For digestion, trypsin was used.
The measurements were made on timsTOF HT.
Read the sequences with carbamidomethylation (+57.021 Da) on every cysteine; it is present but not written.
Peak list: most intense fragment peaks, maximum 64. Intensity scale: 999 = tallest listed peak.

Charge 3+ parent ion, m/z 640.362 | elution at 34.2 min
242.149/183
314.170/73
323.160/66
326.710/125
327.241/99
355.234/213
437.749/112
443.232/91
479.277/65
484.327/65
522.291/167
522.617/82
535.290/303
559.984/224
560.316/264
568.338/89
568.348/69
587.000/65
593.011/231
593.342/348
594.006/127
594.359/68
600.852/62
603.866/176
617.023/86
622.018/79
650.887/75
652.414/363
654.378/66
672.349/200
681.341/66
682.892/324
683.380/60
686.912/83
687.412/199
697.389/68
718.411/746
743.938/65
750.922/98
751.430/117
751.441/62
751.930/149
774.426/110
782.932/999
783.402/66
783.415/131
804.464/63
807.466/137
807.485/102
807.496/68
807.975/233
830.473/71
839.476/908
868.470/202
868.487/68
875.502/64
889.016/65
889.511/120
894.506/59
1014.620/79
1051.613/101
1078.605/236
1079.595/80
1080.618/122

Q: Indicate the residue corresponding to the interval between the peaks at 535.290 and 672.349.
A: The step is 137.059; histidine (H) has residue mass 137.059 and matches it.

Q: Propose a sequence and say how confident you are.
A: AAVIEAGTKPLPVHGIM(ox)AK (0.99)

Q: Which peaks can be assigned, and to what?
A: 535.290 y5, 672.349 y6 +H, 868.470 y8 +PV, 1078.605 y10 +PL, 654.378 y12^2+ +TK, 682.892 y13^2+ +G, 718.411 y14^2+ +A, 782.932 y15^2+ +E, 839.476 y16^2+ +I, 559.984 y16^3+, 889.016 y17^2+ +V, 242.149 b3 +AAV, 355.234 b4 +I, 1051.613 b11, 650.887 y13-CH4SO^2+, 774.426 y15-NH3^2+, 830.473 y16-H2O^2+, 327.241 a4, 314.170 internal IEA, 560.316 y16^3+ 13C, 889.511 y17^2+ 13C